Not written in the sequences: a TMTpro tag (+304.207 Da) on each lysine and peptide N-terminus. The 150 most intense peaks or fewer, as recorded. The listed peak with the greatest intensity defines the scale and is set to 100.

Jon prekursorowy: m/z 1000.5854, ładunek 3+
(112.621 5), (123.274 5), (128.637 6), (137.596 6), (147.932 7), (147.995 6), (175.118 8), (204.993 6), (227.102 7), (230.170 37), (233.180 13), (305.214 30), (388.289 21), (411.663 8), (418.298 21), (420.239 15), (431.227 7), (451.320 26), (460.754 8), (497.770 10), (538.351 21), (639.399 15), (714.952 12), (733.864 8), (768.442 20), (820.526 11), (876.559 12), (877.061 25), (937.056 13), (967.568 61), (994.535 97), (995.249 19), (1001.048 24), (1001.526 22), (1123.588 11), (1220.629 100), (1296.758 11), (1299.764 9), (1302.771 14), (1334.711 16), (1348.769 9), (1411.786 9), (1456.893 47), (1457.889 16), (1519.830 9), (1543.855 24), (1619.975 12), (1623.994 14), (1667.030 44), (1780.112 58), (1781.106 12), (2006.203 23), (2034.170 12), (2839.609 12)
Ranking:
#1 DKDGKPLLPEPEETSK (high)
Modifications: only the fixed ones
Chemical formula: C109[13C]28H227N23[15N]8O41
Precursor mass error: +0.4 ppm
Cleavages seen: 11 of 15
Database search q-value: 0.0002
Protein match: Calpastatin (Cast, P51125)
Observed mass: 2998.734 Da
Residues the ladder does not order: K2-D3, G4-K5, P6-L7, P11-E12
Fragment matches: 227.102 int. PE, 305.214 intact tag, 420.239 b1, 451.320 y1, 497.770 y6++, 538.351 y2, 639.399 y3, 768.442 y4, 967.568 b3, 994.535 y6, 1123.588 y7, 1220.629 y8, 1456.893 b5, 1457.889 b5 M+1, 1543.855 y11, 1667.030 b7, 1780.112 b8, 1781.106 b8 M+1, 2006.203 b10

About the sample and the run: This sample is of Mus musculus origin. Digestion enzyme: trypsin. Mass spectrometer used: Orbitrap Fusion Lumos.